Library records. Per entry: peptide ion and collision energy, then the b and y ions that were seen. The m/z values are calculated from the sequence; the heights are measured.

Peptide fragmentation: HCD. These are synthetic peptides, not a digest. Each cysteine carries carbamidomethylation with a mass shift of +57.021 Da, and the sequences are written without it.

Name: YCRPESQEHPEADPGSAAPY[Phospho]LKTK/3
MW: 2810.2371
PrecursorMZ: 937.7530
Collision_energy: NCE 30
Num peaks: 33
147.113 1 y1
248.160 9 y2
376.255 5 y3
480.202 5 b3
489.340 3 y4
594.249 21 b9++
606.805 8 y11++
642.775 4 b10++
706.298 3 b5
707.296 23 b11++
742.815 14 b12++
764.358 2 y14++
800.328 100 b13++
812.885 16 y15++
829.422 25 y6
877.365 5 b15++
881.414 2 y16++
900.459 9 y7
920.881 5 b16++
921.388 8 b7
956.400 11 b17++
971.496 3 y8
991.919 25 b18++
1050.431 20 b8
1058.528 4 y9
1115.550 7 y10
1161.960 3 b20++
1166.528 2 y21++
1187.490 40 b9
1212.602 45 y11
1218.502 4 b21++
1599.649 4 b13
1624.762 2 y15

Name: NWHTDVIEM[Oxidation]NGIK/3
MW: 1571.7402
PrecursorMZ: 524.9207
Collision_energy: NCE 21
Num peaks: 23
147.113 5 y1
260.197 1 y2
301.130 1 b2
317.218 2 y3
327.635 6 b5++
354.173 13 y6++
377.169 13 b6++
410.715 37 y7++
431.261 6 y4
433.711 9 b7++
460.250 3 y8++
498.233 6 b8++
571.750 1 b9++
578.297 22 y5
636.816 6 y11++
654.263 15 b5
657.283 5 b11++
707.339 100 y6
713.825 2 b12++
729.856 6 y12++
753.331 88 b6
820.423 19 y7
866.416 10 b7

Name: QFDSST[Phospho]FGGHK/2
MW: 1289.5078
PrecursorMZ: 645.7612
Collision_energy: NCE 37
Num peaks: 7
147.113 60 y1
276.134 21 b2
284.172 59 y2
341.193 23 y3
398.215 100 y4
545.283 97 y5
1015.388 13 y9

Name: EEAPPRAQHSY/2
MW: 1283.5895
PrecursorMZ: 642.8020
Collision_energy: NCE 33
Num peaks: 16
182.081 14 y1
259.092 57 b2
269.113 31 y2
330.130 13 b3
406.172 18 y3
478.241 100 y8++
508.749 28 b9++
513.759 42 y9++
552.265 45 b10++
761.369 5 y6
858.422 35 y7
879.432 65 b8
955.474 98 y8
1016.491 28 b9
1026.512 36 y9
1155.554 5 y10

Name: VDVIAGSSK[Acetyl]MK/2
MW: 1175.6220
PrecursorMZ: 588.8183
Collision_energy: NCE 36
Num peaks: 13
147.113 5 y1
215.103 59 b2
278.153 11 y2
314.171 49 b3
427.255 1 b4
448.259 14 y3
535.291 13 y4
622.323 12 y5
679.344 63 y6
750.381 100 y7
863.466 38 y8
962.534 9 y9
1077.561 6 y10

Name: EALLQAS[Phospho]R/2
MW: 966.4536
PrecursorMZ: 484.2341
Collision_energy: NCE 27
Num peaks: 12
175.119 16 y1
201.087 89 b2
271.110 5 y4++
314.171 65 b3
327.652 18 y5++
342.117 15 y2
384.194 11 y6++
413.154 25 y3
427.255 4 b4
541.213 42 y4
654.297 100 y5
767.381 38 y6

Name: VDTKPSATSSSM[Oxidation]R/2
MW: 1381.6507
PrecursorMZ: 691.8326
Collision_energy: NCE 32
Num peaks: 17
175.119 1 y1
215.103 9 b2
316.150 8 b3
444.245 2 b4
470.214 14 y9++
534.261 9 y10++
541.298 1 b5
583.250 3 y5
584.785 15 y11++
642.298 4 y12++
684.298 5 y6
699.367 1 b7
755.335 3 y7
842.367 6 y8
939.420 100 y9
1067.515 1 y10
1168.563 1 y11

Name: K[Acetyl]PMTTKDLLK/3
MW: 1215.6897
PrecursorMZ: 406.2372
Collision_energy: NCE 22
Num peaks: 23
147.113 23 y1
260.197 3 y2
268.166 5 b2
308.705 3 y5++
359.229 2 y6++
373.281 8 y3
399.206 4 b3
409.753 5 y7++
422.715 14 b7++
475.273 12 y8++
479.257 16 b8++
488.308 14 y4
500.254 5 b4
523.799 100 y9++
535.799 11 b9++
601.301 5 b5
616.403 6 y5
717.451 2 y6
729.396 3 b6
818.498 8 y7
844.423 2 b7
949.539 2 y8
957.507 3 b8

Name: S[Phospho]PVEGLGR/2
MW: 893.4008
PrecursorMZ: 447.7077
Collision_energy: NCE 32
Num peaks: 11
175.119 5 y1
232.140 4 y2
265.058 1 b2
266.148 72 y5++
345.224 2 y3
364.127 4 b3
364.208 13 y7++
402.246 33 y4
531.289 100 y5
630.357 25 y6
727.410 6 y7

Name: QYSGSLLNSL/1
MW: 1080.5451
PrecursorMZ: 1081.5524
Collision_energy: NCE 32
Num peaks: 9
219.134 28 y2
292.129 100 b2
333.177 39 y3
379.161 28 b3
446.261 22 y4
523.215 56 b5
636.299 100 b6
749.383 61 b7
950.458 22 b9